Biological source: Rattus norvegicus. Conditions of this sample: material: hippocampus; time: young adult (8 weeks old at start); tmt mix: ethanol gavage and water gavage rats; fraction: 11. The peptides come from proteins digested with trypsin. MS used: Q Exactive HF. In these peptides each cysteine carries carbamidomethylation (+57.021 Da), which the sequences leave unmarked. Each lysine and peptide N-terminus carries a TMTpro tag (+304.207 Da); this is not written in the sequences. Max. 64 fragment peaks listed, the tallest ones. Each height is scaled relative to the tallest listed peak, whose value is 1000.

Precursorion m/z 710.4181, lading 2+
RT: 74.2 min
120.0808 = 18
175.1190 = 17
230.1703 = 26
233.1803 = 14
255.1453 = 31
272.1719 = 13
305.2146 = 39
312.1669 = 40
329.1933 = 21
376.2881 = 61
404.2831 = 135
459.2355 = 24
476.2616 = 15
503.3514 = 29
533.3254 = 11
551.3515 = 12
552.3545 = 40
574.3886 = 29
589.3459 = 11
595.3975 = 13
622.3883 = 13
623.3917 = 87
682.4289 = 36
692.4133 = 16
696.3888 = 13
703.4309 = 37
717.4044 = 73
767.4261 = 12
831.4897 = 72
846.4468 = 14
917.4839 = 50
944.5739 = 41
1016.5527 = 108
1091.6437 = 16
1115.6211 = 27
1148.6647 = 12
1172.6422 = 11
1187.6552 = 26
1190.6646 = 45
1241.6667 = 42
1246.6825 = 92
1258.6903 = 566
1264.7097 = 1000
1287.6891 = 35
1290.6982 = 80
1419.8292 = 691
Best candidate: VVAEQLFGPR
How sure: 0.99
PTMs: only the fixed ones | Explained intensity: 42% | Bonds covered: 9 of 9 | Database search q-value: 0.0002 | Source protein: Retinaldehyde-binding protein 1 (Rlbp1, A6JC48) | Residues: 300-309 | Neutral mass: 1418.822 Da
Fragment annotation: 120.0808 [imm(F)], 175.1190 [y1], 255.1453 [y2-NH3], 272.1719 [y2], 305.2146 [whole tag], 312.1669 [y3-NH3], 329.1933 [y3], 376.2881 [a1], 404.2831 [b1], 459.2355 [y4-NH3], 476.2616 [y4], 503.3514 [b2], 574.3886 [b3], 589.3459 [y5], 703.4309 [b4], 717.4044 [y6], 831.4897 [b5], 846.4468 [y7], 917.4839 [y8], 944.5739 [b6], 1016.5527 [y9], 1091.6437 [b7], 1148.6647 [b8], 1419.8292 [parent]